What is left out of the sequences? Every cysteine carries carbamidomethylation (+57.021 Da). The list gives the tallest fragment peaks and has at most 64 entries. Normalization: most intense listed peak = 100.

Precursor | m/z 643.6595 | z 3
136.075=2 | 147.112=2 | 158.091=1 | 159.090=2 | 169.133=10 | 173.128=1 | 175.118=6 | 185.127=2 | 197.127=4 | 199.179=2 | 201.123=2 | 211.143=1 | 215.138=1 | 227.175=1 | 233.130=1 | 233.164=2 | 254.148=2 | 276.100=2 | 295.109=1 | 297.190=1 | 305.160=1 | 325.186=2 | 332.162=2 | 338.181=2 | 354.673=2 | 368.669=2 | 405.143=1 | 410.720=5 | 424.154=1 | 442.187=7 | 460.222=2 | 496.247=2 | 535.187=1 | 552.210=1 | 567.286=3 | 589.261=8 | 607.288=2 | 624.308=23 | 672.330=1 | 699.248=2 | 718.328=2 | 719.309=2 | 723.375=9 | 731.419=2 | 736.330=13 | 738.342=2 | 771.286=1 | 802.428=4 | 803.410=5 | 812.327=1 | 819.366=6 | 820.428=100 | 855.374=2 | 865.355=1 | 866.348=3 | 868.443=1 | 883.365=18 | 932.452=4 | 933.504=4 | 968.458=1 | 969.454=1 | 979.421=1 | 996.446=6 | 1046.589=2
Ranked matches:
- LAM(+15.99)QEFM(+15.99)ILPVGASSFR (confident)
Modified residues: oxidation on M3 and oxidation on M7; Error: +1.6 ppm; Intensity explained: 83%; Bonds covered: 13 of 16; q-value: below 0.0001; Measured neutral mass: 1927.957 Da; Residues whose order the peaks leave open: L1-A2, S14-F16
Annotation: y(1)-NH3 158.091 | int PV-CO 169.133 | y(1) 175.118 | b(2) 185.127 | int PV 197.127 | int IL-CO 199.179 | int LP 211.143 | int IL 227.175 | int PVG 254.148 | int M(+15.99)Q 276.100 | int FM(+15.99) 295.109 | y(2)-NH3 305.160 | int PVGA 325.186 | b(3) 332.162 | int M(+15.99)QE 405.143 | y(8)++ 410.720 | int EFM(+15.99) 424.154 | b(4) 460.222 | y(4) 496.247 | int M(+15.99)QEF 552.210 | y(5) 567.286 | b(5) 589.261 | y(6) 624.308 | b(6)-CH4SO 672.330 | b(6)-NH3 719.309 | y(7) 723.375 | b(6) 736.330 | b(7)-CH4SO 819.366 | y(8) 820.428 | a(7) 855.374 | b(7)-H2O 865.355 | b(7) 883.365 | b(8)-CH4SO 932.452 | y(9) 933.504 | a(8) 968.458 | a(8) isotope 969.454 | b(8)-NH3 979.421 | b(8) 996.446 | y(10) 1046.589

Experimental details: Taxon: Mus musculus. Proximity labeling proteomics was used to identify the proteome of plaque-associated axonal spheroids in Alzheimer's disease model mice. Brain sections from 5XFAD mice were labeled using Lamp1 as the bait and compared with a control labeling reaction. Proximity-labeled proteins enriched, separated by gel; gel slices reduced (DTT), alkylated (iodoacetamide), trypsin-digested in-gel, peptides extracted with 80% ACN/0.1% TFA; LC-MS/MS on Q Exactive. Conditions of this sample: treatment: proximity labeling with Lamp1 bait. Protease used: trypsin. MS instrument: Q Exactive | fragmentation: HCD.